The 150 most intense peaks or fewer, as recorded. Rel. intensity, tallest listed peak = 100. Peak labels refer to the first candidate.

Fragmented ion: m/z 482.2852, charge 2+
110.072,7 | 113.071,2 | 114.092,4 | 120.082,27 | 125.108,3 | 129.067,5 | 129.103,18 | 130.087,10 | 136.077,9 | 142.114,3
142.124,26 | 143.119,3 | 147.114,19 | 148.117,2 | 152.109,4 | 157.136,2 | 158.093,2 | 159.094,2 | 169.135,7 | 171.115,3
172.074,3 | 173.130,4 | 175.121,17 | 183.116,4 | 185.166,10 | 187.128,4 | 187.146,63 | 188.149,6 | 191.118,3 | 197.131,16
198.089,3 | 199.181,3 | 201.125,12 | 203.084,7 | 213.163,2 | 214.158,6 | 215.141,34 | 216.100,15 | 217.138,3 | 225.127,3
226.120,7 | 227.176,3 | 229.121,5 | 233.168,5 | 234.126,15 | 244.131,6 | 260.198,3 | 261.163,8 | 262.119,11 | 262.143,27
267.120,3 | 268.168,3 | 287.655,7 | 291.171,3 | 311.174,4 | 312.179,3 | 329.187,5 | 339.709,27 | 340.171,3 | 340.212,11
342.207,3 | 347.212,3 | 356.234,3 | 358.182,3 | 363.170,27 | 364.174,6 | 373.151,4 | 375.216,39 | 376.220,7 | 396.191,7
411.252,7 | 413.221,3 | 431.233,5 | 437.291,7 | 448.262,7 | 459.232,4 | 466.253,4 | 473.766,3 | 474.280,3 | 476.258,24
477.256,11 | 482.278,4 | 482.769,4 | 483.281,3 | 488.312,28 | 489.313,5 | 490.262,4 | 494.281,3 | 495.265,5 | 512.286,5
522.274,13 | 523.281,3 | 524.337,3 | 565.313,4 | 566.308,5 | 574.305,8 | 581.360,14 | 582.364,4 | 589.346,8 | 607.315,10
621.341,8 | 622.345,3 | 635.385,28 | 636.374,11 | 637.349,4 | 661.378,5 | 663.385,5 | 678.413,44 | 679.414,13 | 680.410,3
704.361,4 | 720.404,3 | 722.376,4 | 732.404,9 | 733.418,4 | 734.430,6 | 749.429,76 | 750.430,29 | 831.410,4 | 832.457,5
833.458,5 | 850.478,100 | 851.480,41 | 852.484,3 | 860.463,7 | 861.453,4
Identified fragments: 147.11 y1 +K, 262.14 y2 +D, 488.31 y4 +LI, 635.39 y5 +F, 749.43 y6 +N, 375.22 y6^2+, 850.48 y7 +T, 215.14 b2 +IT, 329.19 b3 +N, 476.26 b4 +F, 589.35 b5 +L, 129.10 y1-H2O, 130.09 y1-NH3, 244.13 y2-H2O, 732.40 y6-NH3, 832.46 y7-H2O, 833.46 y7-NH3, 197.13 b2-H2O, 311.17 b3-H2O, 459.23 b4-NH3, 187.15 a2, 448.26 a4, 473.77 p-NH3^2+, 198.09 int(TN-H2O), 199.18 int(LI-CO), 201.13 int(ID-CO), 216.10 int(TN), 227.18 int(LI), 229.12 int(ID), 233.17 int(FL-CO), 261.16 int(FL), 342.21 int(LID), 363.17 int(TNF), 120.08 immonium F, 148.12 y1 isotope, 188.15 a2 isotope, 364.17 int(TNF) isotope, 489.31 y4 isotope, 750.43 y6 isotope, 851.48 y7 isotope, 852.48 y7 2nd isotope
Best match: ITNFLIDK
Probability correct: 99%
Modified residues: none; Calculated mass: 962.5437 Da; Precursor mass error: +12.6 ppm; Matched intensity: 58%; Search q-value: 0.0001; Precursor neutral mass: 962.556 Da; Residues whose order the peaks leave open: none

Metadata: The protease here was trypsin. Run on Orbitrap Fusion, fragmented with HCD.